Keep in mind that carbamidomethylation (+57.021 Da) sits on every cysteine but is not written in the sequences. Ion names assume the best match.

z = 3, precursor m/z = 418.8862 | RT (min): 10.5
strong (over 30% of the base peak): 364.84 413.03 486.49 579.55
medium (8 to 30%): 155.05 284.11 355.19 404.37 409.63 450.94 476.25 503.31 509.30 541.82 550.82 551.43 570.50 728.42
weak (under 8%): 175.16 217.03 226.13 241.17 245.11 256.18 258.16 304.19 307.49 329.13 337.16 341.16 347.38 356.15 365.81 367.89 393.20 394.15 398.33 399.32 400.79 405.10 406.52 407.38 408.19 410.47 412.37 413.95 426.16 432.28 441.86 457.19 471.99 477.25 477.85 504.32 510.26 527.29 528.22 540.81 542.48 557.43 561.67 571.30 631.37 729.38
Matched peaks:
b(2)	155.05
y(1)	175.16
b(3)	284.11
y(2)	304.19
b(4)	355.19
y(6) 2+	364.84
precursor-H2O 3+	413.03
b(5)	426.16
y(3)	432.28
y(8) 2+	450.94
b(10) 2+	476.25
y(9) 2+	486.49
y(4)	503.31
y(4) 13C	504.32
b(6)-H2O	509.30
b(6)-H2O 13C	510.26
b(6)	527.29
b(6) 13C	528.22
b(11) 2+	540.81
y(10)-H2O 2+	541.82
y(10) 2+	550.82
y(11)-H2O 2+	570.50
y(11) 2+	579.55
y(5)	631.37
y(6)	728.42
y(6) 13C	729.38
First choice: PGEAATPQAKER - 0.99
Monoisotopic mass: 1253.6364 Da
Termini: one end was not made by the enzyme

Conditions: Sample conditions: run type: standard; material: synthetic tryptic peptide pool. Precursors were fragmented using CID; instrument: Orbitrap Fusion ETD. Fragment masses are of low resolution, good to about 0.5 m/z. Sample: chemically synthesised peptides.